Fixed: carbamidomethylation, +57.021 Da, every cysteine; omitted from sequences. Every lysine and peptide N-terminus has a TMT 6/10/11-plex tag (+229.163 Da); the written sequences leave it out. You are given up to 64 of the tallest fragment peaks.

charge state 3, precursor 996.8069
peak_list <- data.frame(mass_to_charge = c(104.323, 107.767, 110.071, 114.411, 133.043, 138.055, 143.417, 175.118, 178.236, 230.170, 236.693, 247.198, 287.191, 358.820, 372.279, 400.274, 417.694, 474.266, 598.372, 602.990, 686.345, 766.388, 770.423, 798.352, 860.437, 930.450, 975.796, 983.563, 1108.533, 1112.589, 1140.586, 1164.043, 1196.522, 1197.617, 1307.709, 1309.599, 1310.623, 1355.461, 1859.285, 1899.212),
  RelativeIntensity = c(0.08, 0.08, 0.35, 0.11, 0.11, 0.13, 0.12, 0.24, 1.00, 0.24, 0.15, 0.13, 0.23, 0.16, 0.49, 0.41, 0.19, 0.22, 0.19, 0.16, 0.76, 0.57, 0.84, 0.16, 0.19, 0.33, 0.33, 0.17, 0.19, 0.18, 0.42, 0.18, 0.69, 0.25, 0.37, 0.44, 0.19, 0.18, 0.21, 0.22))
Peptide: GLPTGDCPLGPM[+15.9949]THLGEEDWLYER
Chance of being right: 90%
Elemental formula: C128[13C]4H199N32[15N]O42S2
Intensity explained: 51%
Protein's organism: Felis catus
Neutral mass: 2987.399 Da
Fragment ions:
* 175.118 = y1
* 766.388 = y5
* 1196.522 = y9
* 1309.599 = y10
* 287.191 = b1
* 400.274 = b2
* 598.372 = b4
* 770.423 = b6
* 930.450 = b7
* 1140.586 = b9
* 1197.617 = b10
* 372.279 = a2
* 1112.589 = a9
* 110.071 = imm. H
* 133.043 = imm. C(cam)
* 230.170 = whole tag

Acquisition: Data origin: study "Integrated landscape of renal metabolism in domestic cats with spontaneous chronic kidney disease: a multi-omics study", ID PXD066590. The specimen is from Felis catus. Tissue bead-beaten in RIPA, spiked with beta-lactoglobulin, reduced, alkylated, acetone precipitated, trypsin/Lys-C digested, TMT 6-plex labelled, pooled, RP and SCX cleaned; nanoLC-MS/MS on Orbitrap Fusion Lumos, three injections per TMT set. Recorded for this sample: material: kidney cortex. Enzyme used for proteolysis: trypsin. Spectrometer: Orbitrap Fusion Lumos.